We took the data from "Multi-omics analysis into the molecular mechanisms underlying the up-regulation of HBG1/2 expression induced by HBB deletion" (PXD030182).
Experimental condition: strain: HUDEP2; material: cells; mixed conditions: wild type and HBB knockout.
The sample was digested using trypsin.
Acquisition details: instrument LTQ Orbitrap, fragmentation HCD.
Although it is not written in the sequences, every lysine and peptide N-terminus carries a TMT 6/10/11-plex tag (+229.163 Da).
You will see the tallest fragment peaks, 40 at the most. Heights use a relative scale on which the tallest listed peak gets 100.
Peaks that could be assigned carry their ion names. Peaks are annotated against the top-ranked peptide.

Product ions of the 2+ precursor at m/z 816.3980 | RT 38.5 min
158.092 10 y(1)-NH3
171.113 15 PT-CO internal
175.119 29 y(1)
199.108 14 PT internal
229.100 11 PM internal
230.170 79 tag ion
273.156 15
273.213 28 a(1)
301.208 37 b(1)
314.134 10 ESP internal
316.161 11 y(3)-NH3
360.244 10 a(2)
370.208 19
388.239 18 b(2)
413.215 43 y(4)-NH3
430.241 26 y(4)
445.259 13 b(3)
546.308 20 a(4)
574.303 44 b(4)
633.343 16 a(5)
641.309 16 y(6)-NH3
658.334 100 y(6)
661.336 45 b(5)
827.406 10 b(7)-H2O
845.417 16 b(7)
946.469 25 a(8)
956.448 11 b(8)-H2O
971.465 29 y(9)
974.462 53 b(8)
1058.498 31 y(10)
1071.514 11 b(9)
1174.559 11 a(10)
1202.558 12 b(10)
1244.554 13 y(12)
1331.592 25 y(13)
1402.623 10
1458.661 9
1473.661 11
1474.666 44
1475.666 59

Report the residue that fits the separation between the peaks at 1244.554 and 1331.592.
Gap of 87.038 observed, consistent with residue mass 87.032 for serine (S).

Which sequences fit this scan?
ASGESPSEPMPTGR
P(correct): 0.99

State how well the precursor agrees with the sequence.
By calculation the m/z is 816.3985, which means an error of -0.6 ppm.

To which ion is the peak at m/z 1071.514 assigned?
m/z 1071.514, ion b(9), the first 9 residues (ASGESPSEP), charge 1+.

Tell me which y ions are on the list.
y1, y4, y6, y9, y10, y12 and y13.